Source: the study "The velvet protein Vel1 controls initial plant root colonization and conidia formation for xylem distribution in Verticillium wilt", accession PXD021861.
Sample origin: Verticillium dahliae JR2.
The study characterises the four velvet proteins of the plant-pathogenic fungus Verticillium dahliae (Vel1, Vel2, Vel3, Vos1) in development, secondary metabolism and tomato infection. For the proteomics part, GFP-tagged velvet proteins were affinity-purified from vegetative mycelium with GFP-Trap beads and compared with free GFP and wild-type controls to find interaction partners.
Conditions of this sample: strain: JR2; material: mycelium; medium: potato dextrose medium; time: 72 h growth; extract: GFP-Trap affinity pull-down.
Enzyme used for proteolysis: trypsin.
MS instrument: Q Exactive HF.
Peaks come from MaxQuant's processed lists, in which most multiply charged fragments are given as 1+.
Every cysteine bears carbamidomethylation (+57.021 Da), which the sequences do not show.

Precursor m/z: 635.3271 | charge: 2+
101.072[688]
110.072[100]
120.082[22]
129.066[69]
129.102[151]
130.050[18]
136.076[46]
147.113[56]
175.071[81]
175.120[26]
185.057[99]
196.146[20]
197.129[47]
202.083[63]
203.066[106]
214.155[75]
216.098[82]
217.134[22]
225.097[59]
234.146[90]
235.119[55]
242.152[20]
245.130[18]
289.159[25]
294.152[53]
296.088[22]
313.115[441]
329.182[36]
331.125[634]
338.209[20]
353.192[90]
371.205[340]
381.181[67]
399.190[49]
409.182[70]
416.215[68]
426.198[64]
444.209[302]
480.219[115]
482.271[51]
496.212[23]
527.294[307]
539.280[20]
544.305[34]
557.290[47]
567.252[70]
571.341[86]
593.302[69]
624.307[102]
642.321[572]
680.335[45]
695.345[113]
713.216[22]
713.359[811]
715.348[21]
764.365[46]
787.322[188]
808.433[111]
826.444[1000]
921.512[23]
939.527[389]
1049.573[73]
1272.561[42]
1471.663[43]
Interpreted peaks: 147.113 = y1; 234.146 = y2; 371.205 = y3; 527.294 = y5; 642.321 = y6; 713.359 = y7; 826.444 = y8; 939.527 = y9; 203.066 = b2; 331.125 = b3; 444.209 = b4; 557.290 = b5; 129.102 = y1-H2O; 353.192 = y3-H2O; 624.307 = y6-H2O; 695.345 = y7-H2O; 808.433 = y8-H2O; 921.512 = y9-H2O; 1049.573 = y10-H2O; 185.057 = b2-H2O; 313.115 = b3-H2O; 426.198 = b4-H2O; 539.280 = b5-H2O; 175.071 = a2; 416.215 = a4; 214.155 = internal QI-CO; 216.098 = internal SQ; 225.097 = internal HS; 242.152 = internal QI; 329.182 = internal SQI; 409.182 = internal N[Deamidated]GVH; 101.072 = Imm-Q; 110.072 = Imm-H
Candidate peptides:
#1 DSQILAN[Deamidated]GVHSK 0.99
PTMs: deamidation on N7
Formula: C53H88N16O20
Monoisotopic mass: 1268.6361 Da
Mass error: +2.8 ppm
Backbone bonds with an ion: 9 of 11
Protein's organism: Verticillium dahliae